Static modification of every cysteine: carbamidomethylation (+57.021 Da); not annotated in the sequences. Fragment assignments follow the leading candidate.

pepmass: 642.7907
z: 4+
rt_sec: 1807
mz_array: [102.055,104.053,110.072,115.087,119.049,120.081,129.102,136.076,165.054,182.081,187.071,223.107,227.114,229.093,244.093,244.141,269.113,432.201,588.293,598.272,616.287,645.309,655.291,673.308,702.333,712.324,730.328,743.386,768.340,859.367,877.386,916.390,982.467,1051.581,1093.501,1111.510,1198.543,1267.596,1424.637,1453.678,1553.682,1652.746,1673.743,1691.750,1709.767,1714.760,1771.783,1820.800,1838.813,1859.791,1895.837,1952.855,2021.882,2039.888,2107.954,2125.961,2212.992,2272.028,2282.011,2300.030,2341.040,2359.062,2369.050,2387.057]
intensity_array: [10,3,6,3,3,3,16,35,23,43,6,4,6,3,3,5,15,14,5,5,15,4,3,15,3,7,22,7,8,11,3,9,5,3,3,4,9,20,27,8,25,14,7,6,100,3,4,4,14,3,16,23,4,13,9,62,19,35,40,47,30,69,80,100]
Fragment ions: y1 182.081 | y2 269.113 | y10 1198.543 | y12 1424.637 | y13 1553.682 | y14 1652.746 | y15 1709.767 | y16 1838.813 | y17 1895.837 | y18 1952.855 | y19 2039.888 | b2 244.141 | b4 432.201 | b6 616.287 | b7 673.308 | b8 730.328 | b9 859.367 | b10 916.390 | b20 2125.961 | b21 2212.992 | b22 2300.030 | b23 2387.057 | y13-H2O^2+ 768.340 | y15-H2O 1691.750 | y16-H2O 1820.800 | y19-H2O 2021.882 | b2-NH3 227.114 | b6-H2O 598.272 | b7-H2O 655.291 | b8-H2O 712.324 | b20-H2O 2107.954 | b22-H2O 2282.011 | b23-H2O 2369.050 | a6 588.293 | a7 645.309 | a8 702.333 | a22 2272.028 | a23 2359.062 | internal GE 187.071 | internal QD 244.093 | immonium E 102.055 | immonium M 104.053 | immonium Y 136.076
Rank 1: SRMGPSGGEGVEPERREAQDSSSY 99%
Modified residues: none
Calculated mass: 2567.1307 Da
Precursor error: +1.2 ppm
Cleavages seen: 15 of 23
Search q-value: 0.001
Taxon: Mus musculus
Precursor neutral mass: 2567.134 Da

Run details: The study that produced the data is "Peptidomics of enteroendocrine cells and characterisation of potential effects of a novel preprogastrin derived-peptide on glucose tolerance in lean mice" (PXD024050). Sample: Mus musculus. The analysis was done without digesting the sample with a protease. The instrument used was Q Exactive.